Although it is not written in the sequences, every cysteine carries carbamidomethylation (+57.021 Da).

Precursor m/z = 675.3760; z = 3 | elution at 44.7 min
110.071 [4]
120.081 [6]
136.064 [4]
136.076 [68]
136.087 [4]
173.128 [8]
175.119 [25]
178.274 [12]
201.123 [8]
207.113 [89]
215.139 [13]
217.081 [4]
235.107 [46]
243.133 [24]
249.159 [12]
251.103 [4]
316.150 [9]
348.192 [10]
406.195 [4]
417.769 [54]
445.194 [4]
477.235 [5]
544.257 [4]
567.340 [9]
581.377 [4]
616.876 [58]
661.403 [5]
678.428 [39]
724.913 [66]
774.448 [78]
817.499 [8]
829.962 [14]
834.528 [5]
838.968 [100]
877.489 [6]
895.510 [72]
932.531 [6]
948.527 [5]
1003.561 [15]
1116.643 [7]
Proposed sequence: AYLEVTDVIADRPPPVIR - confident, 99%
Share of listed intensity explained: 93%; Cleavages seen: 10 of 17; Taxon: Homo sapiens; Observed mass: 2023.106 Da; Residues the ladder does not order: A1-Y2, T6-D7, I9-D11, P14-I17
Ions assigned: 175.119 y(1), 581.377 y(5), 678.428 y(6), 834.528 y(7), 417.769 y(7)^2+, 567.340 y(10)^2+, 616.876 y(11)^2+, 724.913 y(13)^2+, 774.448 y(14)^2+, 838.968 y(15)^2+, 895.510 y(16)^2+, 235.107 b(2), 348.192 b(3), 477.235 b(4), 661.403 y(6)-NH3, 817.499 y(7)-NH3, 932.531 y(8)-NH3, 1003.561 y(9)-NH3, 1116.643 y(10)-NH3, 829.962 y(15)-H2O^2+, 207.113 a(2), 173.128 VT-CO internal, 201.123 VT internal, 215.139 LE-CO internal, 217.081 TD internal, 243.133 LE internal, 316.150 VTD internal, 406.195 YLE internal, 445.194 EVTD internal, 136.076 Imm-Y

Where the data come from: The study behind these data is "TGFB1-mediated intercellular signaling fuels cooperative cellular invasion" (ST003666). The sample derives from Homo sapiens. Sample details: material: conditioned medium; strain: follower subpopulation. Protease: trypsin. Instrument: Thermo Orbitrap Fusion Lumos Tribrid (fragmentation by HCD).